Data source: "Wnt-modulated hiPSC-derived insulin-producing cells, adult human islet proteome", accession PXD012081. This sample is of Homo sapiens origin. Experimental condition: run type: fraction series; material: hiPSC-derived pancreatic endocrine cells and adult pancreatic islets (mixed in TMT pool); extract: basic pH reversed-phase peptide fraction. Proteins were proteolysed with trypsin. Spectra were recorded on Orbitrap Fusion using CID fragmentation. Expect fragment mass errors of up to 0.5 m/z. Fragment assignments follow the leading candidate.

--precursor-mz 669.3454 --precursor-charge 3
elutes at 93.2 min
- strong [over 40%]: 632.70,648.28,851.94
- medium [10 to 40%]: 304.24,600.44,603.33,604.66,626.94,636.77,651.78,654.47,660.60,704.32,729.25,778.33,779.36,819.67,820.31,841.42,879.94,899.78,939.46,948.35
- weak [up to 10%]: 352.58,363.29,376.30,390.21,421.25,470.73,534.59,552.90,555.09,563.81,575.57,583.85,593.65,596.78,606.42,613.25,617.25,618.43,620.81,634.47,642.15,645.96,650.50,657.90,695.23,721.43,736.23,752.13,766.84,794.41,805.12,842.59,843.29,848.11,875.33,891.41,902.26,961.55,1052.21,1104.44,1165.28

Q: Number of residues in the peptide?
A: A total of 15 residues.

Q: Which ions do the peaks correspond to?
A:
304.24: y_2 +ER
617.25: y_5 +VVD
704.32: y_6 +S
841.42: y_7 +H
421.25: y_7(2+)
534.59: y_9(2+) +II
939.46: b_6
651.78: b_9(2+) +IIH
794.41: b_12(2+) +SVV
851.94: b_13(2+) +D
842.59: y_7 iso1

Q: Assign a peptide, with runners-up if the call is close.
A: [TMT6plex]-AYNM[Oxidation]VDIIHSVVDER
Confidence: very high, 99%

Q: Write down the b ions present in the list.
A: b6, b9, b12 and b13.

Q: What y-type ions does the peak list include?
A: y2, y5, y6, y7 and y9.